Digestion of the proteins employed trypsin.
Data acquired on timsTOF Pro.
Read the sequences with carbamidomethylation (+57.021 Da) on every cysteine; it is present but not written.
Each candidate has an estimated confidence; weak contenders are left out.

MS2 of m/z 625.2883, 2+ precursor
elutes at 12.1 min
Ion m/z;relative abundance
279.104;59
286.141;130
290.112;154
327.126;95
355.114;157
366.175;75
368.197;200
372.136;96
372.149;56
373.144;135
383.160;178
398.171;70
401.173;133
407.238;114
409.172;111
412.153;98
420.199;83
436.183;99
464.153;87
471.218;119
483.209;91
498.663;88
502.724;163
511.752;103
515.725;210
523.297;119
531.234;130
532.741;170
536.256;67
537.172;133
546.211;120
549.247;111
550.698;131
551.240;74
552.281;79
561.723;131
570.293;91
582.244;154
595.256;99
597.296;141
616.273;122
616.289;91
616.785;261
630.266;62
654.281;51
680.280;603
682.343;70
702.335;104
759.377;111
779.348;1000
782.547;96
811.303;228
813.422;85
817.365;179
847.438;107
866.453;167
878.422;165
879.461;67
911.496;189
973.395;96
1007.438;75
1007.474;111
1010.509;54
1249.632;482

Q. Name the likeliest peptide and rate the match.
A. ANGEVVMEMNR
Estimated probability: 0.99
Alternatives: none close

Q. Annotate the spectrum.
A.
286.14	int GEV
372.15	b_4
420.20	y_3
471.22	b_5
531.23	y_4-18
532.74	y_9^2
549.25	y_4
552.28	b_6-18
570.29	b_6
616.29	precursor-18^2
616.79	precursor-17^2
680.28	y_5
779.35	y_6
878.42	y_7
1007.47	y_8